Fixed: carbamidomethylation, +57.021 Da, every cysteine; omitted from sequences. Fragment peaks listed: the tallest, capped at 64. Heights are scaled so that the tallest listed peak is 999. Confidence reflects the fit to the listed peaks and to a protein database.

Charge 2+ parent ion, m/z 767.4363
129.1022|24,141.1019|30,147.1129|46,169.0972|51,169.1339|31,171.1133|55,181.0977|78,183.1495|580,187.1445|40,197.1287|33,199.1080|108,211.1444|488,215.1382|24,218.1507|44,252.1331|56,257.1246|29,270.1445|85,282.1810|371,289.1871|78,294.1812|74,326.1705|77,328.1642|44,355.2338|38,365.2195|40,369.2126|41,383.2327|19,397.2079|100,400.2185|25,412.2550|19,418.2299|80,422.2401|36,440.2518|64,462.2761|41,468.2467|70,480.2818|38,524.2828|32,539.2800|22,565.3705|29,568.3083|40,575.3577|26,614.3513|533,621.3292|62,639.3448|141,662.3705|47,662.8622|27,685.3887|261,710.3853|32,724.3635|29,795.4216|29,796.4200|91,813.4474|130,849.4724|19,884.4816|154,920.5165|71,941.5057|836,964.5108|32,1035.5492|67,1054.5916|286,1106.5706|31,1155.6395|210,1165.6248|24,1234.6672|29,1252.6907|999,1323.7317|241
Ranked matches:
  PIAPTIGAQAPVEAAK (prob. 0.99)
Precursor mass error: +1.2 ppm | Bonds covered: 13 of 15 | Source protein: Sialomucin core protein 24-like (LOC113505850, A0A7E5WW28) | Location: 27-42 | Measured neutral mass: 1532.858 Da | Residues whose order the peaks leave open: P1-I2, P11-V12
Ion assignments:
y1-H2O 129.10
int AP-CO 141.10
y1 147.11
int AP 169.10
int PV-CO 169.13
int IG 171.11
int PT-H2O 181.10
a2 183.15
int TI-CO 187.14
int PV 197.13
int PT 199.11
b2 211.14
int TI 215.14
y2 218.15
int APT-H2O 252.13
int GAQ 257.12
int APT 270.14
b3 282.18
y3 289.19
int PVE 326.17
int GAQA 328.16
int PTIG 369.21
int APVE 397.21
y4-H2O 400.22
y4 418.23
int PTIGA 440.25
b5-H2O 462.28
int PVEAA 468.25
b5 480.28
int PTIGAQ 568.31
b6-H2O 575.36
y6 614.35
y14^2 662.37
y7 685.39
y8-NH3 796.42
y8 813.45
y9 884.48
b10 920.52
y10 941.51
y11 1054.59
y12 1155.64
y13 1252.69
y14 1323.73

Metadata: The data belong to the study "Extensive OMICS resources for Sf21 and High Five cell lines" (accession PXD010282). Species listed for the study: Spodoptera frugiperda and Trichoplusia ni. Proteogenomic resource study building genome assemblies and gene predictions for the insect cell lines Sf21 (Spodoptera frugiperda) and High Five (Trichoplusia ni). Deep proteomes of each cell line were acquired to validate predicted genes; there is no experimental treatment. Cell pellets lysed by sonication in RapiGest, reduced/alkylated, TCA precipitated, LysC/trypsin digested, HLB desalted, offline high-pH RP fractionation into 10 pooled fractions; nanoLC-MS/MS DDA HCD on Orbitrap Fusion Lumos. Recorded for this sample: strain: High Five; material: cells; extract: tryptic peptides, high pH reversed-phase prefractionated; method: MaxQuant Andromeda peak list, HCD FTMS. Proteins were digested with trypsin. Where isotope peaks gave a fragment's charge, it was converted to its singly charged m/z.